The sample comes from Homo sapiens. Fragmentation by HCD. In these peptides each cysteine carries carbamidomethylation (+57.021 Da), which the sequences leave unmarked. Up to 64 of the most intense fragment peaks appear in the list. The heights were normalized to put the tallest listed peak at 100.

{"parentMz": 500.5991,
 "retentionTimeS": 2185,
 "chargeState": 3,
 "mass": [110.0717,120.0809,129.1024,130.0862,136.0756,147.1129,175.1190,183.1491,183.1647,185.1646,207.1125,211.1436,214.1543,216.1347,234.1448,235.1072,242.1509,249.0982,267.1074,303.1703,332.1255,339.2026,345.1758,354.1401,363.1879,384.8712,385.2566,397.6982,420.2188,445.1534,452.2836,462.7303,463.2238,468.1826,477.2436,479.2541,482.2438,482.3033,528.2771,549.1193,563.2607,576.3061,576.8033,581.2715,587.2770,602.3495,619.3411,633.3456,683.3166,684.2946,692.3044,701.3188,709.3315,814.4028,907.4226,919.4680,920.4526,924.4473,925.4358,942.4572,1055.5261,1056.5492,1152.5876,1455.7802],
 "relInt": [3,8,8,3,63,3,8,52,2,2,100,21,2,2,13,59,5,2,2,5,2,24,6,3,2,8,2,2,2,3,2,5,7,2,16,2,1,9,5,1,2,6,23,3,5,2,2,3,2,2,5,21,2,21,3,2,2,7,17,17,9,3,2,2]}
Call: AYIPLQINSHESK, high, 99%
Elemental formula: C67H106N18O21; Precursor mass error: -1.7 ppm; Matched intensity: 83%; Source protein: PIH1 domain-containing protein 1 (PIH1D1, Q9NWS0); Species: Homo sapiens; Measured neutral mass: 1498.775 Da; Stretches of unproven order: A1-Y2, S9-H10
Marked peaks: {"110.07": "imm(H)", "129.10": "y1-18", "130.09": "y1-17", "136.08": "imm(Y)", "147.11": "y1", "183.15": "int. IP-28", "207.11": "a2", "211.14": "int. IP", "214.15": "int. LQ-28", "216.13": "y2-18", "234.14": "y2", "235.11": "b2", "242.15": "int. LQ", "249.10": "int. HE-18", "267.11": "int. HE", "339.20": "int. PLQ", "345.18": "y3-18", "354.14": "int. SHE", "363.19": "y3", "384.87": "y10^3", "452.28": "int. IPLQ", "462.73": "y8-18^2", "463.22": "y8-17^2", "468.18": "int. NSHE", "528.28": "y9^2", "576.80": "y10^2", "587.28": "y5", "633.35": "y11^2", "683.32": "y6-18", "684.29": "y6-17", "701.32": "y6", "814.40": "y7", "924.45": "y8-18", "925.44": "y8-17", "942.46": "y8", "1152.59": "y10"}